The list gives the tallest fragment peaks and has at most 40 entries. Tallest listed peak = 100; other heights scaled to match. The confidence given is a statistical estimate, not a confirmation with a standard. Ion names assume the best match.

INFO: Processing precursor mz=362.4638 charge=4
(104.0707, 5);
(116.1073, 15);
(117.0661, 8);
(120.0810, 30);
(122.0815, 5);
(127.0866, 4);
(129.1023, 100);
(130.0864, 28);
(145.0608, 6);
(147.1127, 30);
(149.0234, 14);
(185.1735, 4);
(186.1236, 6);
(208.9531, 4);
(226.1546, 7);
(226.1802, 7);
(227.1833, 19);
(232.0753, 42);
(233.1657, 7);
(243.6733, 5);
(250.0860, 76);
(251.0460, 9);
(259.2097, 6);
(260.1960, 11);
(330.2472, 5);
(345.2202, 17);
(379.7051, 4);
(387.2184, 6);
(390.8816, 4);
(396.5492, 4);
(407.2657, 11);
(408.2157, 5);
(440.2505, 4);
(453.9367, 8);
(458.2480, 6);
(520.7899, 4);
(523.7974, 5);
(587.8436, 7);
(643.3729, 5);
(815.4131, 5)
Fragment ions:
147.1127: y1+
260.1960: y2+
407.2657: y3+
345.2202: y6++
523.7974: y9++
587.8436: y10++
453.9367: y12+++
145.0608: b2+
643.3729: b6+
379.7051: b7++
408.2157: b8++
520.7899: b10++
396.5492: b11+++
129.1023: y1-H2O+
130.0864: y1-NH3+
458.2480: y8-H2O++
117.0661: a2+
120.0810: immonium F
What it could be:
- SGKKLEDGPKFLK | 99%
Molecular formula: C66H111N17O19
Calculated monoisotopic mass: 1445.8242 Da
Precursor error: +1.3 ppm
Explained intensity: 53%
Backbone bonds with an ion: 10 of 12
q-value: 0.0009
Residues whose order the peaks leave open: L5-E6, P9-K10

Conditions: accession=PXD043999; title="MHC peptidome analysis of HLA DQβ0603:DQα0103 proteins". The sample material stems from Homo sapiens. Recorded for this sample: material: EBV-transformed B cell line, HLA-DQ peptidome. No protease step here; the peptides were measured undigested. Run on Q Exactive, fragmented with HCD.